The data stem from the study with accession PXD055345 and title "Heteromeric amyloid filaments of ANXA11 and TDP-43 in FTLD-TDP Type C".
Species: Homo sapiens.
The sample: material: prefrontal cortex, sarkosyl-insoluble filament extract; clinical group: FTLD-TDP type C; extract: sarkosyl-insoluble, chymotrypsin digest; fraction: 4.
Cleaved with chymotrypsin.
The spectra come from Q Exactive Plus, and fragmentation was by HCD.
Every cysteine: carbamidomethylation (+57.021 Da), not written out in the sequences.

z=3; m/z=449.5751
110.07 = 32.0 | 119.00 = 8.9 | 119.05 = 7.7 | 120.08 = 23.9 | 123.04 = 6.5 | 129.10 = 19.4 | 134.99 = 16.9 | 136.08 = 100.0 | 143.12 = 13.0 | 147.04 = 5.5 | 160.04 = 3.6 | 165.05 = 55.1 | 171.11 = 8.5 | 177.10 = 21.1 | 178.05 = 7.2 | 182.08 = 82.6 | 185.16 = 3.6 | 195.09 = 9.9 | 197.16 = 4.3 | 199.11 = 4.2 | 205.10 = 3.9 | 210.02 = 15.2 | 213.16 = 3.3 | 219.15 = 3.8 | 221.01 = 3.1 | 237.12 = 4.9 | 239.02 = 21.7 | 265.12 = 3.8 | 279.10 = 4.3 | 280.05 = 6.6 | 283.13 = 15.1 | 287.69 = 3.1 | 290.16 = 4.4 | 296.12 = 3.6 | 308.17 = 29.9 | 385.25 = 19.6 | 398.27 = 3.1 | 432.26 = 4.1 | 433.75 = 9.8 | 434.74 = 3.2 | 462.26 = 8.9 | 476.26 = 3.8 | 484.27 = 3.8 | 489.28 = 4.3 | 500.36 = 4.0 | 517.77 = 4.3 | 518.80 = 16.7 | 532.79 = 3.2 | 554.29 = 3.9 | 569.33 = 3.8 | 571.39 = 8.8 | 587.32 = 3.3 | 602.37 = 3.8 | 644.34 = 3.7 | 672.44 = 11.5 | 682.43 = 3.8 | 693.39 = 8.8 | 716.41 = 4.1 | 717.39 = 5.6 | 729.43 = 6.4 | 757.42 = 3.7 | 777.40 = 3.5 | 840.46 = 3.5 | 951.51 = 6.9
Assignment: LGHPDKFVGITY
Reliability: fairly confident
Lower-ranked matches: none
Elemental formula: C64H95N15O17
Matched intensity: 48%
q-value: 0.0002
Protein match: Myelin proteolipid protein (PLP1, P60201)
Position in protein: 146-157
Species: Homo sapiens
Observed mass: 1345.703 Da
Identified fragments: 110.07 imm(H), 120.08 imm(F), 136.08 imm(Y), 143.12 a2, 171.11 b2, 182.08 y1, 195.09 internal GH, 265.12 y2-H2O, 283.13 y2, 290.16 b3-H2O, 308.17 b3, 432.26 internal KFVG, 476.26 b9(2+), 532.79 b10(2+), 587.32 internal PDKFV, 644.34 internal PDKFVG, 777.40 b7-H2O, 951.51 b9